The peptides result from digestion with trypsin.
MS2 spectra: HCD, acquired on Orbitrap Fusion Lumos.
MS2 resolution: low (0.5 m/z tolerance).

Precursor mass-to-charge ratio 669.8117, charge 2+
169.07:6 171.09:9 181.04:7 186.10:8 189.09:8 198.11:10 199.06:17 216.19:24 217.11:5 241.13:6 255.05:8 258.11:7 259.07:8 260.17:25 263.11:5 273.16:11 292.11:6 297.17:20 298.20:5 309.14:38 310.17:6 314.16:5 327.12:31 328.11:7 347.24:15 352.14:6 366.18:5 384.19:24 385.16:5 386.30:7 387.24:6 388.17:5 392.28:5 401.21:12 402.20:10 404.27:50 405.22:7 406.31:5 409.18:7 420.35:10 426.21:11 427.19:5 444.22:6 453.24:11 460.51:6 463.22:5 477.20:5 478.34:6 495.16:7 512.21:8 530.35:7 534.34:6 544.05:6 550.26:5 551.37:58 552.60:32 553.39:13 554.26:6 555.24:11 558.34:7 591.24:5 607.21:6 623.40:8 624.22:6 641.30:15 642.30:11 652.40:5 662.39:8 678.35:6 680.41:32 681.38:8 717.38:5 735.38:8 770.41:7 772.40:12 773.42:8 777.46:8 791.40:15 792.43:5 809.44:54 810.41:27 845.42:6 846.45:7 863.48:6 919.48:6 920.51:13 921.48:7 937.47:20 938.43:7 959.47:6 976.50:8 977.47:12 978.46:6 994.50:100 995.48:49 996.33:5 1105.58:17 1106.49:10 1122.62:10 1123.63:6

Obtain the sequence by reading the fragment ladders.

The uncharged mass of the precursor at m/z 669.8117 (2+) is 1337.609 Da.

y ladder as read from the C-terminus, with water plus a proton (19.018) as the base:
y2 260.17: +241.15 = a mass that would fit K/Q + L/I
y3 347.24: +87.07 = S
y4 404.27: +57.03 = G
y5 551.37: +147.10 = F
y6 680.41: +129.04 = E
y7 809.44: +129.03 = E
y8 937.47: +128.03 = K/Q
y9 994.50: +57.03 = G
y10 1122.62: +128.12 = K/Q
Subtracting the last y ion from MH+: 216.00 = a mass that would fit C + L/I, or D + T, or E + S

With a proton (1.007) as the starting point, the b ladder from the N-terminus reads:
b2 217.11: +216.10 = a mass that would fit C + L/I, or D + T, or E + S
b4 402.20: +185.09 = a mass that would fit A + N, or G + K/Q
b5 530.35: +128.15 = K/Q

These steps get as far as (216.10 Da)(K/Q)G(K/Q)EEFGS(241.15 Da), leaving the gaps open.

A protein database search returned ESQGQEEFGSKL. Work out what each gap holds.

216.10: ES, 216.075 by calculation
241.15: KL, 241.179 by calculation
Its calculated mass is 1337.610 Da, and the precursor gives 1337.609.

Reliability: almost certain
Ion assignments: 189.09 is a2+; 199.06 is b2-H2O+; 217.11 is b2+; 260.17 is y2+; 327.12 is b3-H2O+; 347.24 is y3+; 384.19 is b4-H2O+; 386.30 is y4-H2O+; 402.20 is b4+; 404.27 is y4+; 512.21 is b5-H2O+; 530.35 is b5+; 534.34 is y5-NH3+; 551.37 is y5+; 641.30 is b6-H2O+; 662.39 is y6-H2O+; 680.41 is y6+; 681.38 is y6+ isotope; 770.41 is b7-H2O+; 791.40 is y7-H2O+; 809.44 is y7+; 810.41 is y7+ isotope; 919.48 is y8-H2O+; 920.51 is y8-NH3+; 921.48 is y8-NH3+ isotope; 937.47 is y8+; 938.43 is y8+ isotope; 976.50 is y9-H2O+; 977.47 is y9-NH3+; 978.46 is y9-NH3+ isotope; 994.50 is y9+; 995.48 is y9+ isotope; 1105.58 is y10-NH3+; 1106.49 is y10-NH3+ isotope; 1122.62 is y10+; 1123.63 is y10+ isotope